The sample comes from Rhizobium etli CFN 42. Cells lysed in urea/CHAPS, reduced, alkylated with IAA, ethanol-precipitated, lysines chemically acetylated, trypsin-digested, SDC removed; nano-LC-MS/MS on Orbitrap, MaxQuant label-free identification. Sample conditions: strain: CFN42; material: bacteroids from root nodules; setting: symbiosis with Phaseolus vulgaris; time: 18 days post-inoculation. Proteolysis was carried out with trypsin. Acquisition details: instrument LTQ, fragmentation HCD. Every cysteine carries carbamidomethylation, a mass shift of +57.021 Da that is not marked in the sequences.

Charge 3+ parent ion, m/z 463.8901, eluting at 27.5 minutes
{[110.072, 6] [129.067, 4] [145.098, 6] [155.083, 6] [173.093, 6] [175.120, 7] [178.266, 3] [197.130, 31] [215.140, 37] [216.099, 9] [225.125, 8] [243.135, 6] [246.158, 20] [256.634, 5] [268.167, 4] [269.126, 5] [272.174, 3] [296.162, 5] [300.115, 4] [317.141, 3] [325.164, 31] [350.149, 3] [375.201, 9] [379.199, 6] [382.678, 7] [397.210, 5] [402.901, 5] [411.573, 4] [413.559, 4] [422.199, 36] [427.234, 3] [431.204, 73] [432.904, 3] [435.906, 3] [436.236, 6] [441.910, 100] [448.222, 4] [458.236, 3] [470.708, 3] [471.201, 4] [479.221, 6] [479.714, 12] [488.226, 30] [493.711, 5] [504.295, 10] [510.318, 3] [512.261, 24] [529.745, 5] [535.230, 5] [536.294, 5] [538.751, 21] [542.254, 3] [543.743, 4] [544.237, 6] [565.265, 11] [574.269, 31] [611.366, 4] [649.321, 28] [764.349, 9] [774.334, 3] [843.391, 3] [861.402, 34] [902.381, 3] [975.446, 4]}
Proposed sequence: ELATNPDHHEAR
Certainty: confident
Formula: C57H88N20O21 | Mass error: +3.7 ppm | Explained intensity: 66% | Bonds covered: 10 of 11 | Organism: Rhizobium etli | Residues whose order the peaks leave open: E1-L2
Fragment assignments: 110.072 = imm. H; 145.098 = int. AT-CO; 155.083 = int. AT-H2O; 173.093 = int. AT; 175.120 = y(1)+; 215.140 = a(2)+; 216.099 = int. TN; 225.125 = b(2)-H2O+; 243.135 = b(2)+; 246.158 = y(2)+; 256.634 = y(4)++; 296.162 = b(3)-H2O+; 325.164 = y(5)++; 350.149 = int. PDH; 375.201 = y(3)+; 382.678 = y(6)++; 397.210 = b(4)-H2O+; 422.199 = y(7)-H2O++; 431.204 = y(7)++; 479.221 = y(8)-H2O++; 479.714 = y(8)-NH3++; 488.226 = y(8)++; 512.261 = y(4)+; 529.745 = y(9)-H2O++; 538.751 = y(9)++; 565.265 = y(10)-H2O++; 574.269 = y(10)++; 649.321 = y(5)+; 764.349 = y(6)+; 843.391 = y(7)-H2O+; 861.402 = y(7)+; 975.446 = y(8)+